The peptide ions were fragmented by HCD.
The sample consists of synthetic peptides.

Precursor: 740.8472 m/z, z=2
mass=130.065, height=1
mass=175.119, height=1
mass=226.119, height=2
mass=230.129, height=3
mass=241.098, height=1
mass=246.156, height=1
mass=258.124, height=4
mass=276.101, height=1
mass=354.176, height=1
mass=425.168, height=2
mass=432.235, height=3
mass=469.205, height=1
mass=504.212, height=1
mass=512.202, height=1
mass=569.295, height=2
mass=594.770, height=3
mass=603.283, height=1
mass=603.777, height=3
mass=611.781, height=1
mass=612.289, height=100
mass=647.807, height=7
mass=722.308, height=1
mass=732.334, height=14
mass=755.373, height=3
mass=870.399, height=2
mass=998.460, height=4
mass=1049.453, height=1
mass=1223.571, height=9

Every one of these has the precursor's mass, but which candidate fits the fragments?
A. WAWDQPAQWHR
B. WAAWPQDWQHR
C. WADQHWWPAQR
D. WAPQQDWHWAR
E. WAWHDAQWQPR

It is D, WAPQQDWHWAR. Number of matched b and y ions: 5 for A, 5 for B, 5 for C, 12 for D and 5 for E.

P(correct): 0.99
Interpreted peaks: y1 at 175.119, PQ internal at 226.119, a2 at 230.129, y2 at 246.156, b2 at 258.124, PQQ internal at 354.176, y3 at 432.235, PQQD internal at 469.205, y4 at 569.295, y9-H2O++ at 603.283, y9-NH3++ at 603.777, y9++ at 612.289, y10++ at 647.807, p-NH3++ at 732.334, y5 at 755.373, y6 at 870.399, y7 at 998.460, b8 at 1049.453, y9 at 1223.571